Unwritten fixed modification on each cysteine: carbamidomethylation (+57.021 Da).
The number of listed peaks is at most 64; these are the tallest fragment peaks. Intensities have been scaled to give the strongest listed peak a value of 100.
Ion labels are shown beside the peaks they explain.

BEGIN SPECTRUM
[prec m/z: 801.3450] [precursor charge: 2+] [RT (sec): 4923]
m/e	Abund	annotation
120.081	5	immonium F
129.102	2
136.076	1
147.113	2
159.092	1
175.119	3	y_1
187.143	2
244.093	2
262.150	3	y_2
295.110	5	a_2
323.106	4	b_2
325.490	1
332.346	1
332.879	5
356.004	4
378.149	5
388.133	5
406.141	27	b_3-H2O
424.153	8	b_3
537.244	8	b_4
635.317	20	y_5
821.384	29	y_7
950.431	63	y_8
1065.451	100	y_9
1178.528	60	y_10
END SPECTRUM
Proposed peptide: [Formyl]-M[Oxidation]FTLDEADEMLSR 80%
Observed mass: 1600.675 Da

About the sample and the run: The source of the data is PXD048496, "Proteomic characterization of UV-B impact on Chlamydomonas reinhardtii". The specimen is from Chlamydomonas reinhardtii. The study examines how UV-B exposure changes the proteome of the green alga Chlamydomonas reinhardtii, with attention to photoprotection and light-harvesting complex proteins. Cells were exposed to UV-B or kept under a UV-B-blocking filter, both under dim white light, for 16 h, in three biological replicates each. Sample conditions: material: cells, membrane-enriched pellet; treatment: control (UV-B blocked); time: 16 h; medium: High Salt Medium. Proteins were digested with trypsin. MS instrument: Q Exactive HF.